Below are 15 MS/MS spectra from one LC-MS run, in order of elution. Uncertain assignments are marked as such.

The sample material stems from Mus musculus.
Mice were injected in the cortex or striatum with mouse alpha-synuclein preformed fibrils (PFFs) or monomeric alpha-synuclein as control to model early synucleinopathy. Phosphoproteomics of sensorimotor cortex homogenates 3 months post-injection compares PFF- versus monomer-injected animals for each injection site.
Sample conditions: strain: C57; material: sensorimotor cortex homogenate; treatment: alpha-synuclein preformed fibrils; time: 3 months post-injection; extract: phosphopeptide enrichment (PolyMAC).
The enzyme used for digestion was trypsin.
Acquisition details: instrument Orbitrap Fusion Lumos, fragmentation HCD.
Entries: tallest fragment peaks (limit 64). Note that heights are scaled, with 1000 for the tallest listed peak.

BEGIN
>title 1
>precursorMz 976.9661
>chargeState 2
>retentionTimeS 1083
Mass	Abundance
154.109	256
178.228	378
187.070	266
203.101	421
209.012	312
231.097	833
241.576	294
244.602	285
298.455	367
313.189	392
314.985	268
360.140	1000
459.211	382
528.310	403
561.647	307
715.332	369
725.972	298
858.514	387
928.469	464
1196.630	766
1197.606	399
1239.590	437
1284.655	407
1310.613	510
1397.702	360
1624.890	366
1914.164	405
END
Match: TEEVLSPDGS[Phospho]PSKSPSKK
How sure: about even
Other candidates: TEEVLSPDGSPSKSPS[Phospho]KK, less likely; TEEVLSPDGSPSKS[Phospho]PSKK, less likely
Localization is not certain.
Matched peaks for the first candidate: 858.51 y8+; 231.10 b2+; 360.14 b3+; 459.21 b4+; 528.31 y5-H2O+; 1196.63 y12-H3PO4+; 203.10 a2+; 313.19 int. PSK

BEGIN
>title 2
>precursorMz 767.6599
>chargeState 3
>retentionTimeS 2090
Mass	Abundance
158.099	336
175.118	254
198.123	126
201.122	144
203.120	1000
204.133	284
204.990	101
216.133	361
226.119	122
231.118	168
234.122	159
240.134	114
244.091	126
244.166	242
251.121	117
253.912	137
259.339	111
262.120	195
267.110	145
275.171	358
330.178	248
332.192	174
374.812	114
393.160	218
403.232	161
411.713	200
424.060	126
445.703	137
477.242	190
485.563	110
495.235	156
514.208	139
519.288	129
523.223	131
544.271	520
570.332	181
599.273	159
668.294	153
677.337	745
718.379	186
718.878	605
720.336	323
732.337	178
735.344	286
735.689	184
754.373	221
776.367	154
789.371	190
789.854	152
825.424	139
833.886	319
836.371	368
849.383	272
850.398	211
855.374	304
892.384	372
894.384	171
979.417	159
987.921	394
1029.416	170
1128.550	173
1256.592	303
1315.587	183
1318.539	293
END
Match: SKNFMLESS[Phospho]PAHC[Carbamidomethyl]STPGDAGK
How sure: more likely than not
Other candidates: SKNFMLES[Phospho]SPAHC[Carbamidomethyl]STPGDAGK, less likely
Localization is not certain.
Matched peaks for the first candidate: 204.13 y2+; 275.17 y3+; 544.27 y6+; 892.38 y9+; 599.27 y12++; 216.13 b2+; 330.18 b3+; 477.24 b4+; 850.40 b7+; 198.12 b2-H2O+

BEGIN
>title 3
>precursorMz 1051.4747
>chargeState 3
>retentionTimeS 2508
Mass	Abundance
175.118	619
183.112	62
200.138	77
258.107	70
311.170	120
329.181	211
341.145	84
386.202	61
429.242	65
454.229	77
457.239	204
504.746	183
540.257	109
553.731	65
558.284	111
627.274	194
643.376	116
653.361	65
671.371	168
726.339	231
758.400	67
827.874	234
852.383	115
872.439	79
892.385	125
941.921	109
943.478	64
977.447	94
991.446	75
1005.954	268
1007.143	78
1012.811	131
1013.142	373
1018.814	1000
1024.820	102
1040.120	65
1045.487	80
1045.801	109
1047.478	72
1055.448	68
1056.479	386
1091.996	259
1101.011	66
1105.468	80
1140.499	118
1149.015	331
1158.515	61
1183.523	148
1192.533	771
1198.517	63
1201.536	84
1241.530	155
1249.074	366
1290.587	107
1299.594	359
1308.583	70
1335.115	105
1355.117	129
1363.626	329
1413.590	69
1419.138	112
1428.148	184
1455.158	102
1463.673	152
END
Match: KAEGATLSNATGAVESTSQAGDRGS[Phospho]VSSYDR
How sure: almost certain
Other candidates: none
Chemical formula: C123H203N40O55P | Bonds covered: 13 of 30
Matched peaks: 175.12 y1+; 627.27 y5+; 726.34 y6+; 553.73 y9++; 1105.47 y21++; 1241.53 y24++; 200.14 b2+; 329.18 b3+; 386.20 b4+; 457.24 b5+; 558.28 b6+; 671.37 b7+; 758.40 b8+; 872.44 b9+; 943.48 b10+; 852.38 y8-H3PO4+; 504.75 y9-H3PO4++; 827.87 y16-H3PO4++; 892.39 y17-H3PO4++; 941.92 y18-H3PO4++; 977.45 y19-H3PO4++; 1005.95 y20-H3PO4++; 1056.48 y21-H3PO4++; 1092.00 y22-H3PO4++; 1149.02 y23-H3PO4++; 1192.53 y24-H3PO4++; 1249.07 y25-H3PO4++; 1299.59 y26-H3PO4++; 1335.12 y27-H3PO4++; 1363.63 y28-H3PO4++; 1428.15 y29-H3PO4++; 1463.67 y30-H3PO4++; 183.11 b2-NH3+; 311.17 b3-H2O+; 653.36 b7-H2O+; 429.24 a5+; 643.38 a7+; 1018.81 precursor-H3PO4+++; 1045.80 precursor-NH3+++; 258.11 int. AEG

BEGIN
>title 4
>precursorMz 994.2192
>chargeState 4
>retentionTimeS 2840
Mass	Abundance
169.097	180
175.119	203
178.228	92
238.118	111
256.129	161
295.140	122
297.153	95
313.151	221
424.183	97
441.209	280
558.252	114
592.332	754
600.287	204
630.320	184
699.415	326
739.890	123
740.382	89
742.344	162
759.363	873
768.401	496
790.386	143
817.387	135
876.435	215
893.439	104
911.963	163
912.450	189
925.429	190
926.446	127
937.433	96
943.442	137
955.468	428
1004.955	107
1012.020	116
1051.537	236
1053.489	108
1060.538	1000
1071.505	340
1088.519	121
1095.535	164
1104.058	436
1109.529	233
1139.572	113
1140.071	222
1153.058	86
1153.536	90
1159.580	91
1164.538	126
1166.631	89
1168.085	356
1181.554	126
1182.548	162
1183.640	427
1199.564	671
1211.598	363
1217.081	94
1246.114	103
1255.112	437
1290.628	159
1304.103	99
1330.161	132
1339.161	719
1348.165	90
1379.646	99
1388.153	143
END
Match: KANSTQEPSQQPASSGASPLSASEGPES[Phospho]PGSSRPSVAGLR
How sure: almost certain
Other candidates: none
Chemical formula: C159H262N51O66P | Bonds covered: 14 of 39
Matched peaks: 175.12 y1+; 699.42 y7+; 1183.64 y12+; 592.33 y12++; 817.39 y16++; 925.43 y18++; 1109.53 y22++; 1153.06 y23++; 1217.08 y25++; 1304.10 y27++; 1388.15 y29++; 630.32 b6+; 759.36 b7+; 943.44 b9+; 1071.51 b10+; 1199.56 b11+; 600.29 b11++; 1166.63 y12-NH3+; 739.89 y15-H3PO4++; 768.40 y16-H3PO4++; 876.44 y18-H3PO4++; 911.96 y19-H3PO4++; 955.47 y20-H3PO4++; 1012.02 y21-H3PO4++; 1060.54 y22-H3PO4++; 1104.06 y23-H3PO4++; 1139.57 y24-H3PO4++; 1168.09 y25-H3PO4++; 1211.60 y26-H3PO4++; 1255.11 y27-H3PO4++; 1290.63 y28-H3PO4++; 1339.16 y29-H3PO4++; 1379.65 y29-NH3++; 297.15 b3-NH3+; 742.34 b7-NH3+; 1053.49 b10-H2O+; 1181.55 b11-H2O+; 1182.55 b11-NH3+; 169.10 int. PA; 238.12 int. PAS-H2O; 256.13 int. PAS; 295.14 int. PSQ-H2O; 313.15 int. PSQ; 441.21 int. PSQQ; 1140.07 y24-H3PO4++ iso1

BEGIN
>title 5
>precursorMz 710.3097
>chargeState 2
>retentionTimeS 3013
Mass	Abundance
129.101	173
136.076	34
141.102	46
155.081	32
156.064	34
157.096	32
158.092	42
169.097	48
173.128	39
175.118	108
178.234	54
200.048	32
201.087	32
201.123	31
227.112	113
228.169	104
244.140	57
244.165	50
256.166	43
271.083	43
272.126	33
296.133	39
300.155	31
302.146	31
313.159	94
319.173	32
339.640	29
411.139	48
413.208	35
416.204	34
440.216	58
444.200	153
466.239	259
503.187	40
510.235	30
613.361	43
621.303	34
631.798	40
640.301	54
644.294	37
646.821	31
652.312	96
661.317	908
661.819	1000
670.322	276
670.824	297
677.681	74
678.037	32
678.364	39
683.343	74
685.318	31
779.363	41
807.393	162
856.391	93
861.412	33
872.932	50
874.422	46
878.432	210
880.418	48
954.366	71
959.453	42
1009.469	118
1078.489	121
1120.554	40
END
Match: SRS[Phospho]MPSLDFSGR
How sure: almost certain
Other candidates: none
Chemical formula: C55H91N18O22PS | Bonds covered: 6 of 11
Matched peaks: 175.12 y1+; 319.17 y3+; 466.24 y4+; 878.43 y8+; 1009.47 y9+; 244.14 b2+; 411.14 b3+; 954.37 b8+; 158.09 y1-NH3+; 302.15 y3-NH3+; 861.41 y8-NH3+; 1078.49 y10-H3PO4+; 227.11 b2-NH3+; 313.16 b3-H3PO4+; 444.20 b4-H3PO4+; 856.39 b8-H3PO4+; 661.32 precursor-H3PO4++; 661.82 precursor-H3PO4++ iso1

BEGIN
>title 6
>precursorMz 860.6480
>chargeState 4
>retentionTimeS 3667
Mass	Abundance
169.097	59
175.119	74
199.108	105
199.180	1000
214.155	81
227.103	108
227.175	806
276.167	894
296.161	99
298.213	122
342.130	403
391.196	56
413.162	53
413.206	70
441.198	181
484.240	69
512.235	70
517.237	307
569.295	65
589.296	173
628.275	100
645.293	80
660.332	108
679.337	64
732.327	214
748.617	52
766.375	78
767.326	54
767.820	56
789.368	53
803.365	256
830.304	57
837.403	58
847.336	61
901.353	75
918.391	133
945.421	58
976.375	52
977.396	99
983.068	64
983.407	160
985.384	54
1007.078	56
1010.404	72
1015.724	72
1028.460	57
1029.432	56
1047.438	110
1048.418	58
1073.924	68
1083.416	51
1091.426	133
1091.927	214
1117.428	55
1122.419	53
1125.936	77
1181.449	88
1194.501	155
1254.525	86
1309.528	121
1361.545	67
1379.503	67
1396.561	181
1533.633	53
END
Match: QLAALTLEDEEEVKKEADPGETSS[Phospho]EAPSETR
How sure: less likely
Other candidates: QLAALTLEDEEEVKKEADPGETS[Phospho]SEAPSETR, less likely; QLAALT[Phospho]LEDEEEVKKEADPGETSSEAPSETR, less likely
Localization is not certain.
Matched peaks for the first candidate: 175.12 y1+; 276.17 y2+; 589.30 y5+; 660.33 y6+; 789.37 y7+; 945.42 y9-H3PO4+; 296.16 b3-NH3+; 214.16 a2+

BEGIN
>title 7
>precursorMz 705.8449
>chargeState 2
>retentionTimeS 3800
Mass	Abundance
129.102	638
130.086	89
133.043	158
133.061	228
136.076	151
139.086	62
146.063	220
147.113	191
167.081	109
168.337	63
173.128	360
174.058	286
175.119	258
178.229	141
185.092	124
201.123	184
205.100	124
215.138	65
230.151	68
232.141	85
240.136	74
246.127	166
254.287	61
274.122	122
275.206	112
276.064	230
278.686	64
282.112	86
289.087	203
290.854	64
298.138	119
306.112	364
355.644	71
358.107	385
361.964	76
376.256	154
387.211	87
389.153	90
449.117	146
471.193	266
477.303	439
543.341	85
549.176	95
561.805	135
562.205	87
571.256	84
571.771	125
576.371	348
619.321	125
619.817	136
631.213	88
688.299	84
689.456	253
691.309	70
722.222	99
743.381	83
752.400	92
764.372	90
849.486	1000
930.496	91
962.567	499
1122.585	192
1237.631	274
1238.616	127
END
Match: [Acetyl]-MDC[Carbamidomethyl]LC[Carbamidomethyl]IVTTKK
How sure: almost certain
Other candidates: none
Chemical formula: C58H103N15O19S3 | Bonds covered: 10 of 10
Matched peaks: 147.11 y1+; 275.21 y2+; 376.26 y3+; 477.30 y4+; 576.37 y5+; 689.46 y6+; 849.49 y7+; 962.57 y8+; 561.81 y9++; 1237.63 y10+; 619.32 y10++; 174.06 b1+; 289.09 b2+; 449.12 b3+; 562.21 b4+; 722.22 b5+; 129.10 y1-H2O+; 130.09 y1-NH3+; 146.06 a1+; 173.13 int. VT-CO; 201.12 int. VT; 230.15 int. TK; 246.13 int. C[Carbamidomethyl]L-CO; 274.12 int. C[Carbamidomethyl]L; 276.06 int. DC[Carbamidomethyl]; 549.18 int. DC[Carbamidomethyl]LC[Carbamidomethyl]; 133.04 immonium C(cam); 619.82 y10++ iso1

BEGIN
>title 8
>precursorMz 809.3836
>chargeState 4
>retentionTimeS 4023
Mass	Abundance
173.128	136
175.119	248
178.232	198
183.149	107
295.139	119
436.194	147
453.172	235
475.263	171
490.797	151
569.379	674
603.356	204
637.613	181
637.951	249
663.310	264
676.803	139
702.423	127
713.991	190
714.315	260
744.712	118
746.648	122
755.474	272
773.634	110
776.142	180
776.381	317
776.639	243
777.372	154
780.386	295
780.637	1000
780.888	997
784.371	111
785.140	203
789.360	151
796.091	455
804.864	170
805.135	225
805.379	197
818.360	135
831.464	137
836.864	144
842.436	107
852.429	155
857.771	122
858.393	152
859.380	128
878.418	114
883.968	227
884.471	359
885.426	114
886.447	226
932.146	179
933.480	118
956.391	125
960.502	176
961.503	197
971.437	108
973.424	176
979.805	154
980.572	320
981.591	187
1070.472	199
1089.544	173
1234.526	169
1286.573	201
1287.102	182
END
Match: HGEEPLPSEEEHC[Carbamidomethyl]SVVEVTEEEVKNSVR
How sure: highly likely
Other candidates: none
Chemical formula: C134H212N38O53S | Bonds covered: 12 of 27
Matched peaks: 175.12 y1+; 475.26 y4+; 603.36 y5+; 702.42 y6+; 831.46 y7+; 960.50 y8+; 1089.54 y9+; 852.43 y15++; 1286.57 y22++; 453.17 b4+; 663.31 b6+; 1234.53 b11+; 973.42 b17++; 804.86 precursor-H2O++++; 805.14 precursor-NH3++++; 805.38 precursor-NH3++++ iso1; 961.50 y8+ iso1

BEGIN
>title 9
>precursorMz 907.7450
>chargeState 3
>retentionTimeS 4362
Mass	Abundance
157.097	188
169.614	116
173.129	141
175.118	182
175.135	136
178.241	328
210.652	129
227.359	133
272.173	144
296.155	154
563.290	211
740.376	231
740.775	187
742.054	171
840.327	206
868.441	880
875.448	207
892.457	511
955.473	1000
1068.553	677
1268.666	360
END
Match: SPC[Carbamidomethyl]GS[Phospho]PGQSPPTGYSILSPAHFSGPR
How sure: about even
Other candidates: SPC[Carbamidomethyl]GSPGQS[Phospho]PPTGYSILSPAHFSGPR, less likely; S[Phospho]PC[Carbamidomethyl]GSPGQSPPTGYSILSPAHFSGPR, less likely
Localization is not certain.
Matched peaks for the first candidate: 175.12 y1+; 272.17 y2+; 563.29 y5+; 868.44 y8+; 955.47 y9+; 1068.55 y10+; 1268.67 y12+; 892.46 y17++; 840.33 b9-H3PO4+; 157.10 a2+

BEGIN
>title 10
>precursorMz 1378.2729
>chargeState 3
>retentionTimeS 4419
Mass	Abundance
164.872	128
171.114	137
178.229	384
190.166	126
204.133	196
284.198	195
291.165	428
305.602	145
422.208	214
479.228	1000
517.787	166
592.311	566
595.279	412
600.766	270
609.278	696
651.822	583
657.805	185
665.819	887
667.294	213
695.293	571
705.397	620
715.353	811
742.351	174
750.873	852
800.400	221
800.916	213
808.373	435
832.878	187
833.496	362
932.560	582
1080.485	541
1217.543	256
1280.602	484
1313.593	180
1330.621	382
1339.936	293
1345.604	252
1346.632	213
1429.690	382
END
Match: C[Carbamidomethyl]GSGPVHISGQHLVAVEEDAES[Phospho]EDEDEEDVKLLGMSGK
How sure: highly likely
Other candidates: none
Chemical formula: C167H267N46O70PS2 | Bonds covered: 17 of 37
Matched peaks: 204.13 y2+; 291.17 y3+; 422.21 y4+; 479.23 y5+; 592.31 y6+; 705.40 y7+; 833.50 y8+; 932.56 y9+; 832.88 y15++; 695.29 b7+; 808.37 b8+; 1080.49 b11+; 1217.54 b12+; 609.28 b12++; 1330.62 b13+; 665.82 b13++; 1429.69 b14+; 715.35 b14++; 750.87 b15++; 800.40 b16++; 600.77 b12-NH3++; 1313.59 b13-NH3+; 742.35 b15-NH3++; 667.29 a7+; 1345.60 precursor-H3PO4+++; 171.11 int. VA; 284.20 int. LVA

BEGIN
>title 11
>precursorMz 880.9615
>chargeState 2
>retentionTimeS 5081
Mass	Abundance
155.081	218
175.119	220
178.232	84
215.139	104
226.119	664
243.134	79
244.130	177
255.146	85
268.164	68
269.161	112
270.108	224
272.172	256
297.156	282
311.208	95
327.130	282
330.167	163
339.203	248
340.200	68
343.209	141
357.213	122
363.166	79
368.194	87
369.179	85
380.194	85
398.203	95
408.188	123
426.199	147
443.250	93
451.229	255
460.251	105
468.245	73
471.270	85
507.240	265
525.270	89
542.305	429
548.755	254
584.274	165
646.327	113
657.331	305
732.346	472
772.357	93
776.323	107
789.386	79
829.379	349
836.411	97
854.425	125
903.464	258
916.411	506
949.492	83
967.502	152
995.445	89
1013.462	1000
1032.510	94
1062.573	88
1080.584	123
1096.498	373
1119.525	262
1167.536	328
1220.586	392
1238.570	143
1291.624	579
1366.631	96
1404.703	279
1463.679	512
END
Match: AATIIATSEGSLWGLDR
How sure: almost certain
Other candidates: none
Chemical formula: C77H125N21O26 | Bonds covered: 10 of 16
Matched peaks: 175.12 y1+; 460.25 y4+; 646.33 y5+; 903.46 y8+; 1032.51 y9+; 1119.53 y10+; 1220.59 y11+; 1291.62 y12+; 1404.70 y13+; 244.13 b3+; 357.21 b4+; 226.12 b3-H2O+; 339.20 b4-H2O+

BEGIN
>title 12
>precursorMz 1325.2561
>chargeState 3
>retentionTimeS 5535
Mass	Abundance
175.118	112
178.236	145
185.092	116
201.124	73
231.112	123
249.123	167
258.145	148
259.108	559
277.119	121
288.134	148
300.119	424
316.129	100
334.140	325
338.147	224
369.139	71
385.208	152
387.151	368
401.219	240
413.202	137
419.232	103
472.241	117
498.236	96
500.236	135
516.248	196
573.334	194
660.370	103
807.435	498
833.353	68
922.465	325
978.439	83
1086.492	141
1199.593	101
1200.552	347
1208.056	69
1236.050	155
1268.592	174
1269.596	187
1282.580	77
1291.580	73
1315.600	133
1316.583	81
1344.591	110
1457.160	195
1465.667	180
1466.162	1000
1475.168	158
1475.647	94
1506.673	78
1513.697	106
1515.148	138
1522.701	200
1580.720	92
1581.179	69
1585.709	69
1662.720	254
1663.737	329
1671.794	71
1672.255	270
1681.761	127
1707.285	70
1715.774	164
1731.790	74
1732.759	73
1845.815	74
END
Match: EFGISPSDIPFSQGGGSRPDLS[Phospho]PSYDYDDFSPSITR
How sure: more likely than not
Other candidates: EFGISPSDIPFSQGGGS[Phospho]RPDLSPSYDYDDFSPSITR, less likely
Localization is not certain.
Matched peaks for the first candidate: 175.12 y1+; 573.33 y5+; 660.37 y6+; 807.44 y7+; 922.47 y8+; 1200.55 y10+; 1315.60 y11+; 1662.72 y14+; 1672.26 y30++; 277.12 b2+; 334.14 b3+; 833.35 b8+; 1663.74 b17+; 1236.05 y23-H3PO4++; 1465.67 y27-H3PO4++; 1671.79 y31-H3PO4++; 259.11 b2-H2O+; 316.13 b3-H2O+; 516.25 b5-H2O+; 1199.59 b24-H3PO4++; 249.12 a2+; 185.09 int. SP; 201.12 int. IS; 258.15 int. GIS; 300.12 int. PSD; 385.21 int. ISPS; 387.15 int. SPSD; 413.20 int. PSDI

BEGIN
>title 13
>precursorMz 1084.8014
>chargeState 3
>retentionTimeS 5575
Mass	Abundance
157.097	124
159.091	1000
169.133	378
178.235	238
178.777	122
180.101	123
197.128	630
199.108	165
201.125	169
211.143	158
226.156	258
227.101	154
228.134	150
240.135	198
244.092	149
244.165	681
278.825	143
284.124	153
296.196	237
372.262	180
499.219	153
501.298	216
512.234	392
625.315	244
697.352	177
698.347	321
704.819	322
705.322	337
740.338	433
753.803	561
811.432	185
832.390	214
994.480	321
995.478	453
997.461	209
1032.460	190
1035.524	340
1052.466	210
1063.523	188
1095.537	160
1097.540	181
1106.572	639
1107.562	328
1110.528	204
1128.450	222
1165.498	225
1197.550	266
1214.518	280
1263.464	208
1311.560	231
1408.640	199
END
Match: VPVPEGLDLDAWINEPPS[Phospho]DS[Phospho]ESEDEKPK
How sure: more likely than not
Other candidates: VPVPEGLDLDAWINEPPS[Phospho]DSES[Phospho]EDEKPK, less likely; VPVPEGLDLDAWINEPPSDS[Phospho]ES[Phospho]EDEKPK, less likely
Localization is not certain.
Matched peaks for the first candidate: 244.17 y2+; 372.26 y3+; 501.30 y4+; 832.39 y7+; 1128.45 y9+; 197.13 b2+; 296.20 b3+; 1035.52 b10+; 1106.57 b11+; 226.16 y2-H2O+; 753.80 y13-H3PO4++; 169.13 a2+; 284.12 int. PEG; 512.23 int. PEGLD; 625.32 int. PEGLDL; 159.09 immonium W

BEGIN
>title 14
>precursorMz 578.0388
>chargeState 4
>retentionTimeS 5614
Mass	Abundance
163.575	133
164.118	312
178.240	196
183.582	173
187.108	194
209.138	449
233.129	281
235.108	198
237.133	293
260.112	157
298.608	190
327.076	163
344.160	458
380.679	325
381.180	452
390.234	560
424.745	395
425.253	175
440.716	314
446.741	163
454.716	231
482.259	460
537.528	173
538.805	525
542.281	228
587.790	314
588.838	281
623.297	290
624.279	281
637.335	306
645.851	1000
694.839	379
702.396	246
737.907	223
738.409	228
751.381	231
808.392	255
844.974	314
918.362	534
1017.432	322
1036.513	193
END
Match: FDPYTLAIDVLDS[Phospho]PHTIRR
How sure: almost certain
Other candidates: none
Chemical formula: C101H158N27O33P | Bonds covered: 6 of 18
Matched peaks: 390.23 y6++; 587.79 y9++; 637.34 y10++; 694.84 y11++; 751.38 y12++; 624.28 b5+; 808.39 b7+; 1036.51 b9+; 424.75 y7-H3PO4++; 482.26 y8-H3PO4++; 538.81 y9-H3PO4++; 645.85 y11-H3PO4++; 702.40 y12-H3PO4++; 737.91 y13-H3PO4++; 844.97 y15-H3PO4++; 235.11 a2+; 738.41 y13-H3PO4++ iso1

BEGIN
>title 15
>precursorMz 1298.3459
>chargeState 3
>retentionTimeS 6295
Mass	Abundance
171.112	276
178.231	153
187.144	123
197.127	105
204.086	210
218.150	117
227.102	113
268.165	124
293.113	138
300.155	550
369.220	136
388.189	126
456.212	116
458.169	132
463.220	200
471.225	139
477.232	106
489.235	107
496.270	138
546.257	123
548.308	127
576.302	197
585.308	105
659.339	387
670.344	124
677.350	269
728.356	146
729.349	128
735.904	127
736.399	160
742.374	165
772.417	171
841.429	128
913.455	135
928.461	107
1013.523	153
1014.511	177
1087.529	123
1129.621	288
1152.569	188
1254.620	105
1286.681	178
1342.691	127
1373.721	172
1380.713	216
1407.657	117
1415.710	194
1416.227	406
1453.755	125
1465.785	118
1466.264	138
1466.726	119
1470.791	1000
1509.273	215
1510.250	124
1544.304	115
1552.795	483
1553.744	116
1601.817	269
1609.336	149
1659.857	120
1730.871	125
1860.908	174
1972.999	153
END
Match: AVEYLTLSSVASTDVLATVLEEMPPFPERESSILAK
How sure: highly likely
Other candidates: none
Chemical formula: C174H282N40O58S | Bonds covered: 13 of 35
Matched peaks: 218.15 y2+; 1129.62 y10+; 1373.72 y12+; 1470.79 y13+; 735.90 y13++; 1601.82 y14+; 1730.87 y15+; 1973.00 y17+; 1415.71 y26++; 171.11 b2+; 300.16 b3+; 463.22 b4+; 576.30 b5+; 677.35 b6+; 1453.76 y13-NH3+; 659.34 b6-H2O+; 772.42 b7-H2O+; 548.31 a5+; 471.23 int. PFPE